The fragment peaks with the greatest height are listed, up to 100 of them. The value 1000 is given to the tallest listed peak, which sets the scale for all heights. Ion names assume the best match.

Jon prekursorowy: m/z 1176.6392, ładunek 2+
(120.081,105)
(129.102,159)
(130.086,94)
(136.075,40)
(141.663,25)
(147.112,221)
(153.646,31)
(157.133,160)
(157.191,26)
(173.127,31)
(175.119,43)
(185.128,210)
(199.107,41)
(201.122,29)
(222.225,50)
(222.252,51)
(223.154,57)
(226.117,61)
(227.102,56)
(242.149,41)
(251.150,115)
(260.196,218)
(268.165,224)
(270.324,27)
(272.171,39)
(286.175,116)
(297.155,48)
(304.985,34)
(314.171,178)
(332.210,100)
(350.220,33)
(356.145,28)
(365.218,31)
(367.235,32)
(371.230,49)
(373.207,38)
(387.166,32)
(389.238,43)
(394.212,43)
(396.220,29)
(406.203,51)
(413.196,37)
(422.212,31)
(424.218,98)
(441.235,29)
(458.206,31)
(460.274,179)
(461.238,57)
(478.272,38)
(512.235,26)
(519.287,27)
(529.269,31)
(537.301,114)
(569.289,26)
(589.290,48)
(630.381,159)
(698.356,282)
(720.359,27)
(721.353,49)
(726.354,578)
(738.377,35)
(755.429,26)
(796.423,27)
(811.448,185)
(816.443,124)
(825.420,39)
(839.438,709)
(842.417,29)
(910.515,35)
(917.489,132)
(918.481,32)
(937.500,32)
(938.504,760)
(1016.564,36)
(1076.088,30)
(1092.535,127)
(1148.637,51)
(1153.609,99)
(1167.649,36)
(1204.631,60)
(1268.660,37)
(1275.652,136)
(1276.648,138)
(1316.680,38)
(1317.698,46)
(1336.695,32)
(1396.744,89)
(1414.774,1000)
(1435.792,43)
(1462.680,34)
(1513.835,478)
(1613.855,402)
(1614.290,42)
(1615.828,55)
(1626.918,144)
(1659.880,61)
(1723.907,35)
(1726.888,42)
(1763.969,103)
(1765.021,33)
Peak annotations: 147.11 y1 +K, 260.20 y2 +L, 389.24 y3 +E, 460.27 y4 +A, 630.38 y6 +GI, 816.44 y8 +GE, 917.49 y9 +T, 1016.56 y10 +V, 1204.63 y12 +ST, 1414.77 y14 +PI, 1513.84 y15 +V, 1626.92 y16 +I, 1763.97 y17 +H, 185.13 b2 +AL, 314.17 b3 +E, 461.24 b4 +F, 589.29 b5 +Q, 726.35 b6 +H, 839.44 b7 +I, 938.50 b8 +V, 1148.64 b10 +PI, 1435.79 b13 +STV, 129.10 y1-H2O, 130.09 y1-NH3, 371.23 y3-H2O, 1396.74 y14-H2O, 157.13 a2, 286.18 a3, 698.36 a6, 811.45 a7, 910.52 a8, 173.13 int. IS-CO, 201.12 int. IS, 223.15 int. HI-CO, 242.15 int. GIA, 251.15 int. HI, 350.22 int. HIV, 478.27 int. QHIV, 120.08 immonium F
Possible sequences:
* ALEFQHIVPISTVTGEGIAELK | confident, 99%
Mods: none | Molecular formula: C107H174N26O33 | Monoisotopic mass: 2351.2737 Da | Observed mass: 2351.264 Da

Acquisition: The biological material was derived from Mus musculus. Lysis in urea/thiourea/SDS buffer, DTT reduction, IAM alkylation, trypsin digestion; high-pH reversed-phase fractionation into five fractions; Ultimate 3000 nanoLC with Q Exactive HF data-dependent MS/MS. The sample: material: male germ cells; fraction: fraction 3. Enzyme: trypsin. The spectra come from Q Exactive HF, and fragmentation was by HCD.